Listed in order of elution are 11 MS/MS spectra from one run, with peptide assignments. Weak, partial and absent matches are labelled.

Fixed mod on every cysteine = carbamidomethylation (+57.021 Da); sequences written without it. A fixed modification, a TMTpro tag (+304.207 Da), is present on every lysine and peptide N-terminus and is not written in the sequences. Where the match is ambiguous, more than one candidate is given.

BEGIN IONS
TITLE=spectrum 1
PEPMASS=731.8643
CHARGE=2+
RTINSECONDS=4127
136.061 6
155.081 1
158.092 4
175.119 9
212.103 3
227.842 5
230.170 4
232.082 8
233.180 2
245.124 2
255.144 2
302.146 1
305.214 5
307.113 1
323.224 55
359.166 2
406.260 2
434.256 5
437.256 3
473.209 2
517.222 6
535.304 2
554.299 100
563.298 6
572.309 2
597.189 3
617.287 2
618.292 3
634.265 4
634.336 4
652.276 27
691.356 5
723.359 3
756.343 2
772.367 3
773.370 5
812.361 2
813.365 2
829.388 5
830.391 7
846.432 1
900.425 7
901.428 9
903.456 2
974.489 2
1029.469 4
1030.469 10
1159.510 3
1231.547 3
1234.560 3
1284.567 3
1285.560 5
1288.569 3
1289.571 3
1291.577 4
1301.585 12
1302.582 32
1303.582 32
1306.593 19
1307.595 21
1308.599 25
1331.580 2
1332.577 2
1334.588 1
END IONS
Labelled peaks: 158.092 [y1-NH3] | 175.119 [y1] | 245.124 [y2-NH3] | 302.146 [y3-NH3] | 305.214 [tag ion] | 359.166 [y4-NH3] | 406.260 [a1] | 434.256 [b1] | 473.209 [y6-NH3] | 535.304 [a2] | 563.298 [b2] | 618.292 [y8] | 634.336 [b3] | 691.356 [b4] | 772.367 [y10] | 812.361 [y11-NH3] | 829.388 [y11] | 900.425 [y12] | 1029.469 [y13]
Match: EEAGPGGAGGGGSR (confidence 90%)
Modified residues: only the fixed ones
Chemical formula: C52[13C]7H96N18[15N]2O23
Precursor mass error: +0.5 ppm

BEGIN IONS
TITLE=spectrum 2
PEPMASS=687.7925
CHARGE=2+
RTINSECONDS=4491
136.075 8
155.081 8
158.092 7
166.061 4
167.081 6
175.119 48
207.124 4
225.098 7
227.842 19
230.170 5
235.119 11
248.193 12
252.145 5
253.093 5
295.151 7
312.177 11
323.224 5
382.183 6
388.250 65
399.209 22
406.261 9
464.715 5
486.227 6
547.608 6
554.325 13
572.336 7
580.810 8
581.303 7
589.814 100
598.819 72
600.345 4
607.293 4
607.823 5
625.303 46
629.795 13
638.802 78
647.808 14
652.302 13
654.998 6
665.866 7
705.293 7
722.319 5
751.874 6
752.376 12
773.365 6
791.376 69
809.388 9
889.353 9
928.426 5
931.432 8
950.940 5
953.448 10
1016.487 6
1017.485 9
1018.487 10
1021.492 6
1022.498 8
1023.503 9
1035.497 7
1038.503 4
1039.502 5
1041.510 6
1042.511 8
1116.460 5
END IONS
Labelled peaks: 158.092 [y1-NH3] | 175.119 [y1] | 295.151 [y2-NH3] | 312.177 [y2] | 382.183 [y3-NH3] | 399.209 [y3] | 486.227 [b1] | 607.293 [y5-H2O] | 625.303 [y5] | 638.802 [prec-H3PO4(2+)] | 652.302 [b3-H3PO4] | 791.376 [y7-H3PO4] | 889.353 [y7]
Match: T(+79.97)PS(+79.97)PESHR (confidence 99%)
Modified residues: phosphorylation on T1 and phosphorylation on S3
Chemical formula: C45[13C]7H86N14[15N]2O23P2
Precursor mass error: +0.1 ppm

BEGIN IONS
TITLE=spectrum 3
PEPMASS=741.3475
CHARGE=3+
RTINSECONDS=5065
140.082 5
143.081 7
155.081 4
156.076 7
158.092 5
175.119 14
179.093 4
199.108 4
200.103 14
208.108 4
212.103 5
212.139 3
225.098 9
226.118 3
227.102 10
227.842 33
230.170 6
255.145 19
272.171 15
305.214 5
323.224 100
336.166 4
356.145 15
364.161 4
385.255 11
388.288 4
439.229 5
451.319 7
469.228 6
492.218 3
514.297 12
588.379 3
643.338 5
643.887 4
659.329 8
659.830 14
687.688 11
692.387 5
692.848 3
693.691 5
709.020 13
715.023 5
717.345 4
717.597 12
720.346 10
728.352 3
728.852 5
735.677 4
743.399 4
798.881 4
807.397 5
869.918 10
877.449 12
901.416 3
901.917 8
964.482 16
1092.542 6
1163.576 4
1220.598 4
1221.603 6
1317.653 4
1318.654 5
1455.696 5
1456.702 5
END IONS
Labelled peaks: 158.092 [y1-NH3] | 175.119 [y1] | 226.118 [int. PGA] | 255.145 [y2-NH3] | 272.171 [y2] | 305.214 [tag ion] | 356.145 [int. PEE] | 364.161 [int. HPE] | 385.255 [y3] | 439.229 [y7(2+)] | 469.228 [int. PEEL] | 514.297 [y4] | 643.338 [y5] | 659.329 [y12(2+)] | 807.397 [b6-H3PO4] | 877.449 [y7] | 964.482 [y8] | 1092.542 [y9] | 1163.576 [y10] | 1220.598 [y11] | 1221.603 [y11 M+1] | 1317.653 [y12] | 1318.654 [y12 M+1]
Match: AAGM(+15.99)SS(+79.97)PGAQSHPEELPR (confidence 75%); alternatively AAGM(+15.99)S(+79.97)SPGAQSHPEELPR (confidence 25%)
These differ only in where the modification sits.

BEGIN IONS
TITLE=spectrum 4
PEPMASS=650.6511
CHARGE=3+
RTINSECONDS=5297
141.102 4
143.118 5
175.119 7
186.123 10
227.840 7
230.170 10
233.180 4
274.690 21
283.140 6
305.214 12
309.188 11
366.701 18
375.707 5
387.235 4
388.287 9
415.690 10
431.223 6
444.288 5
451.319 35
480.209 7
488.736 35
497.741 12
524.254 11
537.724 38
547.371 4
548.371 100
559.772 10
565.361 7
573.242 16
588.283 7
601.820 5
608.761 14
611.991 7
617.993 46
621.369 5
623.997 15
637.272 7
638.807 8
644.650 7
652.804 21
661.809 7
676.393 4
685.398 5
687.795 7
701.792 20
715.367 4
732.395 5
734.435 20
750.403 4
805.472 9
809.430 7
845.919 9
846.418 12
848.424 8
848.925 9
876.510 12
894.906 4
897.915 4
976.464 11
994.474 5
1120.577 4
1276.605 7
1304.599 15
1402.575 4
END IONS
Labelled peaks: 274.690 [y2(2+)] | 305.214 [tag ion] | 309.188 [b3-H3PO4(2+)] | 366.701 [b4-H3PO4(2+)] | 415.690 [b4(2+)] | 431.223 [b5-H3PO4(2+)] | 451.319 [y1] | 480.209 [b5(2+)] | 488.736 [b6-H3PO4(2+)] | 524.254 [b7-H3PO4(2+)] | 537.724 [b6(2+)] | 548.371 [y2] | 559.772 [b8-H3PO4(2+)] | 573.242 [b7(2+)] | 588.283 [b9-H3PO4(2+)] | 608.761 [b8(2+)] | 617.993 [prec-H3PO4(3+)] | 637.272 [b9(2+)] | 644.650 [prec-H2O(3+)] | 652.804 [b10-H3PO4(2+)] | 701.792 [b10(2+)] | 732.395 [b4-H3PO4] | 734.435 [y4] | 805.472 [y5] | 876.510 [y6] | 976.464 [b6-H3PO4] | 1120.577 [y8] | 1304.599 [b10-H3PO4] | 1402.575 [b10]
Match: RS(+79.97)SDEDAAGEPK (confidence 85%); alternatively RSS(+79.97)DEDAAGEPK (confidence 10%)
These differ only in where the modification sits.
Modified residues: phosphorylation on S2
Chemical formula: C65[13C]14H131N18[15N]4O32P
Precursor mass error: -3.8 ppm

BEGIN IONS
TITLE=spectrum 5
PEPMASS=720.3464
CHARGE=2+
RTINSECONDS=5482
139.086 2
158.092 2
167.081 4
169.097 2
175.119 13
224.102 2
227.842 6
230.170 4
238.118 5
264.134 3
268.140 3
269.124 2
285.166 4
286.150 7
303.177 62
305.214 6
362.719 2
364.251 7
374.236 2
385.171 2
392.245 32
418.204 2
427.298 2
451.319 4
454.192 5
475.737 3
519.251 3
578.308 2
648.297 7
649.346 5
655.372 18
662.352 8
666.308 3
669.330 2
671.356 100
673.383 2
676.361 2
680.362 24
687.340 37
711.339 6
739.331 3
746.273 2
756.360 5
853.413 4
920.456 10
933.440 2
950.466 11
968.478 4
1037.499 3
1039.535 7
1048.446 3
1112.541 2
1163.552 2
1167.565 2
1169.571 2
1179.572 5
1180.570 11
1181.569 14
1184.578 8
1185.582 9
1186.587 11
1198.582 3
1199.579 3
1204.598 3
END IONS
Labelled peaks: 158.092 [y1-NH3] | 169.097 [int. PA] | 175.119 [y1] | 285.166 [y2-H2O] | 286.150 [y2-NH3] | 303.177 [y2] | 305.214 [tag ion] | 364.251 [a1] | 385.171 [int. PATD] | 392.245 [b1] | 418.204 [y3] | 475.737 [y9-H3PO4(2+)] | 519.251 [y4] | 655.372 [b4-H3PO4] | 669.330 [y6-H2O] | 671.356 [prec-H3PO4(2+)] | 687.340 [y6] | 711.339 [prec-H2O(2+)] | 756.360 [y7-H3PO4] | 853.413 [y8-H3PO4] | 950.466 [y9-H3PO4] | 1039.535 [b8-H3PO4] | 1048.446 [y9]
Match: SPPS(+79.97)PATDQR (confidence 99%)
Modified residues: phosphorylation on S4
Chemical formula: C51[13C]7H96N15[15N]2O23P
Precursor mass error: +0.3 ppm

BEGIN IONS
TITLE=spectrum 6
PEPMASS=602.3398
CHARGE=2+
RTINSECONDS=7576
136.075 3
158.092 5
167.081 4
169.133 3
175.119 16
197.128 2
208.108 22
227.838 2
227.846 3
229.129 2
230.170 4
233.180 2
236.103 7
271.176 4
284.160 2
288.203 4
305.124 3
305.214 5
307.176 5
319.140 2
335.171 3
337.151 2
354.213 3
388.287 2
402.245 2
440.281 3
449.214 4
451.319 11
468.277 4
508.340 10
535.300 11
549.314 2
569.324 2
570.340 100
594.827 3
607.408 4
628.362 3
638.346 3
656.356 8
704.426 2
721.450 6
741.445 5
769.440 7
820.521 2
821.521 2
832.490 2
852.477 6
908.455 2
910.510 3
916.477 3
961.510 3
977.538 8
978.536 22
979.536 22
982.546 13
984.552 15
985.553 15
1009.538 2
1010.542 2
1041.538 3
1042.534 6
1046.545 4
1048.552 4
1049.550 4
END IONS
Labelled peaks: 136.075 [imm Y] | 158.092 [y1-NH3] | 175.119 [y1] | 271.176 [y2-NH3] | 288.203 [y2] | 305.214 [tag ion] | 440.281 [a1] | 468.277 [b1] | 569.324 [b2] | 570.340 [prec-CH4SO(2+)] | 628.362 [a3] | 638.346 [b3-H2O] | 656.356 [b3] | 741.445 [a4] | 769.440 [b4] | 852.477 [b5-CH4SO] | 916.477 [b5]
Match: YTSLM(+15.99)LR (confidence 90%)
Modified residues: oxidation on M5
Chemical formula: C47[13C]7H91N11[15N]2O15S
Precursor mass error: -0.3 ppm

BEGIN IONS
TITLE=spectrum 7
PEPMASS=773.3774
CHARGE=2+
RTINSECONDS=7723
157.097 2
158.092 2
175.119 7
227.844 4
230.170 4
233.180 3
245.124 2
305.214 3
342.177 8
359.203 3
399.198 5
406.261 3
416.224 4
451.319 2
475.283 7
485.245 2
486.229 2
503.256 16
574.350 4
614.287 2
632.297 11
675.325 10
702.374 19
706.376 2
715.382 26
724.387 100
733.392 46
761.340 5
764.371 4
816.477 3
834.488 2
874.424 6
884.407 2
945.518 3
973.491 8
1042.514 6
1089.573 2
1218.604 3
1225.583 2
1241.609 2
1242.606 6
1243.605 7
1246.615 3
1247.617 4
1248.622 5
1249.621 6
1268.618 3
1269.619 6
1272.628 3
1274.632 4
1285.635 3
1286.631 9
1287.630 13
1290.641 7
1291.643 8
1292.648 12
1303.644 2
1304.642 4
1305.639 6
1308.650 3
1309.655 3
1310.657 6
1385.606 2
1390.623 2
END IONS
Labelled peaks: 158.092 [y1-NH3] | 175.119 [y1] | 245.124 [y2-NH3] | 305.214 [tag ion] | 342.177 [y3-NH3] | 359.203 [y3] | 399.198 [y4-NH3] | 406.261 [b1] | 416.224 [y4] | 475.283 [b2-H3PO4] | 485.245 [y5-H2O] | 486.229 [y5-NH3] | 503.256 [y5] | 574.350 [b3-H3PO4] | 614.287 [y6-H2O] | 632.297 [y6] | 724.387 [prec-H3PO4(2+)] | 761.340 [y7] | 764.371 [prec-H2O(2+)] | 816.477 [b5-H3PO4] | 874.424 [y8] | 945.518 [b6-H3PO4] | 973.491 [y9] | 1042.514 [y10-H3PO4] | 1089.573 [b8-H3PO4]
Match: TS(+79.97)VLEESGPSR (confidence 99%)
Modified residues: phosphorylation on S2
Chemical formula: C55[13C]7H106N15[15N]2O26P
Precursor mass error: -0.4 ppm

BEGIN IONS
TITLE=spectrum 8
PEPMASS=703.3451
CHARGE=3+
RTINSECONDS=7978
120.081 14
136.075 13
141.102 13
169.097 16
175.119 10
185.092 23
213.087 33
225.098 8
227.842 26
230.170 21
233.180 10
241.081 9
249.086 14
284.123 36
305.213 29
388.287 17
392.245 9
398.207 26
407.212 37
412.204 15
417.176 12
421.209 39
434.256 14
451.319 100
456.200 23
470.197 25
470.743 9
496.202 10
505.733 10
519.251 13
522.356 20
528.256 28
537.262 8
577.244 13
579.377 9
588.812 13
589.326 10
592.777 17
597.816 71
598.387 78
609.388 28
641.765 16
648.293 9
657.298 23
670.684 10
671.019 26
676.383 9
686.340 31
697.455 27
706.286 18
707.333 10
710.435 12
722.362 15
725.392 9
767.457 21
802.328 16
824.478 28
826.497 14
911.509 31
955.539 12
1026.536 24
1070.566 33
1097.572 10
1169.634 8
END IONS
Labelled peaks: 120.081 [imm F] | 305.213 [tag ion] | 392.245 [b1] | 421.209 [b5-H3PO4(2+)] | 451.319 [y1] | 470.197 [b5(2+)] | 470.743 [b6-H3PO4(2+)] | 528.256 [b7-H3PO4(2+)] | 577.244 [b7(2+)] | 589.326 [b3-H3PO4] | 592.777 [b8-H3PO4(2+)] | 598.387 [y2] | 641.765 [b8(2+)] | 657.298 [b9-H3PO4(2+)] | 670.684 [prec-H3PO4(3+)] | 697.455 [y3] | 706.286 [b9(2+)] | 802.328 [b4] | 826.497 [y4] | 955.539 [y5] | 1070.566 [y6] | 1169.634 [y7]
Match: SS(+79.97)QDHVDEEVFK (confidence 90%); alternatively S(+79.97)SQDHVDEEVFK (confidence 10%)
These differ only in where the modification sits.
Modified residues: phosphorylation on S2
Chemical formula: C76[13C]14H141N18[15N]4O33P
Precursor mass error: +0.7 ppm

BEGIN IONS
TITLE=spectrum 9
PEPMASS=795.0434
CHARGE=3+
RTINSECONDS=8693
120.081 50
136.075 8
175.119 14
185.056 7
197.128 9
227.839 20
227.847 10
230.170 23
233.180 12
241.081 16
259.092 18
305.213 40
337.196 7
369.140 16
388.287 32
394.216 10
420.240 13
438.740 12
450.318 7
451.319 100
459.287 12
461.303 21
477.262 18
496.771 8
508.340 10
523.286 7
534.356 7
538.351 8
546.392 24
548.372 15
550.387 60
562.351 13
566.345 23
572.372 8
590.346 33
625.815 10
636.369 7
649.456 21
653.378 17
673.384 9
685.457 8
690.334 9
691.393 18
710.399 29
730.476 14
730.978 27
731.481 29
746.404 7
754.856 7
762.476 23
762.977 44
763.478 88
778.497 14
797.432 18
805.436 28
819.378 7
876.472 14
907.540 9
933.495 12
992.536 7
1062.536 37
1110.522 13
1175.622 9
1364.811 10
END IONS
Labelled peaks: 305.213 [tag ion] | 420.240 [b1] | 451.319 [y1] | 477.262 [b2] | 562.351 [a3] | 566.345 [y2] | 590.346 [b3] | 653.378 [y3] | 673.384 [b4-H2O] | 691.393 [b4] | 710.399 [y4] | 797.432 [y5] | 805.436 [b5] | 876.472 [b6] | 933.495 [b7] | 1062.536 [b8] | 1110.522 [y8-H3PO4] | 1175.622 [b9]
Match: DGLTNAGELES(+79.97)DSGSDK (confidence 98%)
Modified residues: phosphorylation on S11
Chemical formula: C82[13C]14H158N21[15N]4O42P
Precursor mass error: -0.1 ppm

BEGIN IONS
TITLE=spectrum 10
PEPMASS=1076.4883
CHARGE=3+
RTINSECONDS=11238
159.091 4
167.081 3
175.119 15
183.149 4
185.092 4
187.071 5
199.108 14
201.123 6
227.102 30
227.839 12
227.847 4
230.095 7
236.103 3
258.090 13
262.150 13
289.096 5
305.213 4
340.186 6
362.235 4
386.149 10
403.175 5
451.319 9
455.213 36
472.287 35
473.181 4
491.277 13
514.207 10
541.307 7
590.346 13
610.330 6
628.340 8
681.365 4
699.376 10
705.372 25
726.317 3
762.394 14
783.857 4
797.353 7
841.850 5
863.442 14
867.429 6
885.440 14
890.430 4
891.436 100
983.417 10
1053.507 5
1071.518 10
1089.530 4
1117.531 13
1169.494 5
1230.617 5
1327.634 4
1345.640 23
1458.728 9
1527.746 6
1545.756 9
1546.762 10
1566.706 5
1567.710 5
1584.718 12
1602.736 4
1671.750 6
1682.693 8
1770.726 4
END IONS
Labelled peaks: 159.091 [imm W] | 167.081 [int. SP-H2O] | 175.119 [y1] | 185.092 [int. SP] | 187.071 [int. GE] | 199.108 [int. EP-CO] | 201.123 [int. IS] | 227.102 [int. EP] | 230.095 [int. PC-CO] | 258.090 [int. PC] | 262.150 [y2] | 289.096 [int. CQ] | 305.213 [tag ion] | 340.186 [int. PEL] | 362.235 [b1] | 386.149 [int. PCQ] | 455.213 [int. PELD] | 472.287 [y4] | 473.181 [int. SPCQ] | 491.277 [b2] | 514.207 [int. PCQQ] | 541.307 [y5-H3PO4] | 590.346 [b3] | 628.340 [y6-H3PO4] | 699.376 [y7-H3PO4] | 705.372 [b4] | 726.317 [y6] | 762.394 [b5] | 797.353 [y7] | 841.850 [y14(2+)] | 863.442 [a6] | 885.440 [y9-H3PO4] | 891.436 [b6] | 983.417 [y9] | 1071.518 [y10-H3PO4] | 1089.530 [a8] | 1117.531 [b8] | 1169.494 [y10] | 1230.617 [b9] | 1327.634 [b10-H2O] | 1345.640 [b10] | 1458.728 [b11] | 1527.746 [b12-H2O] | 1545.756 [b12] | 1546.762 [b12 M+1] | 1584.718 [y14-H3PO4] | 1671.750 [y15-H3PO4] | 1682.693 [y14]
Match: GEVDGEPELDISPCQQWGEASS(+79.97)PISR (confidence 98%)
Modified residues: phosphorylation on S22
Chemical formula: C127[13C]7H209N34[15N]2O52PS
Precursor mass error: -0.6 ppm

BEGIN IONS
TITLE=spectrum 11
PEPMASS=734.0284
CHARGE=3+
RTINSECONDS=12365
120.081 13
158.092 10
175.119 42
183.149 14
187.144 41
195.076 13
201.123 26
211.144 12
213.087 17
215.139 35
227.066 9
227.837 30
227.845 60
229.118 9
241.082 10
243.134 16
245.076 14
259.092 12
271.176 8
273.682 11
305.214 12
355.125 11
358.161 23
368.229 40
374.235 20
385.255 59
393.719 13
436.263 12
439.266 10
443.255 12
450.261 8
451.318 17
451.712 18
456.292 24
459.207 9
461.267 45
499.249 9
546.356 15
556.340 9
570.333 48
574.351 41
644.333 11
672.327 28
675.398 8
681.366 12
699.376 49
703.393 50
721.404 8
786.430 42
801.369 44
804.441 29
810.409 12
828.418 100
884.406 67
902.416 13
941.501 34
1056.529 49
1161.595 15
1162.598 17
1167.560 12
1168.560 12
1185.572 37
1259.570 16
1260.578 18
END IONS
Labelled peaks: 158.092 [y1-NH3] | 175.119 [y1] | 183.149 [int. PL-CO] | 187.144 [int. TL-CO] | 201.123 [int. SL] | 211.144 [int. PL] | 215.139 [int. TL] | 227.066 [int. ED-H2O] | 229.118 [int. DI] | 241.082 [int. EE-H2O] | 243.134 [int. LE] | 245.076 [int. ED] | 259.092 [int. EE] | 271.176 [y2-NH3] | 305.214 [tag ion] | 358.161 [int. LED] | 368.229 [y3-NH3] | 385.255 [y3] | 439.266 [y4-NH3] | 456.292 [y4] | 459.207 [int. TLED] | 461.267 [b2-H3PO4] | 570.333 [y5] | 574.351 [b3-H3PO4] | 644.333 [a3] | 672.327 [b3] | 681.366 [y6-H2O] | 699.376 [y6] | 703.393 [b4-H3PO4] | 801.369 [b4] | 804.441 [b5-H3PO4] | 810.409 [y7-H2O] | 828.418 [y7] | 884.406 [b5-H2O] | 902.416 [b5] | 941.501 [y8] | 1056.529 [y9] | 1161.595 [b8-H3PO4] | 1162.598 [b8-H3PO4 M+1] | 1167.560 [y10-H2O] | 1168.560 [y10-H2O M+1] | 1185.572 [y10] | 1259.570 [b8] | 1260.578 [b8 M+1]
Match: S(+79.97)SLETLEDIEENAPLR (confidence 60%); alternatively SS(+79.97)LETLEDIEENAPLR (confidence 40%)
These differ only in where the modification sits.

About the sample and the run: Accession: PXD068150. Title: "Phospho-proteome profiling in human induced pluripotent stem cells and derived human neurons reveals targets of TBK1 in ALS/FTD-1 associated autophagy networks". Source species: Homo sapiens. Sample conditions: method: TMTpro 18-plex, Orbitrap HCD MS2. Enzymatic digestion was performed using trypsin. Dissociation method: HCD.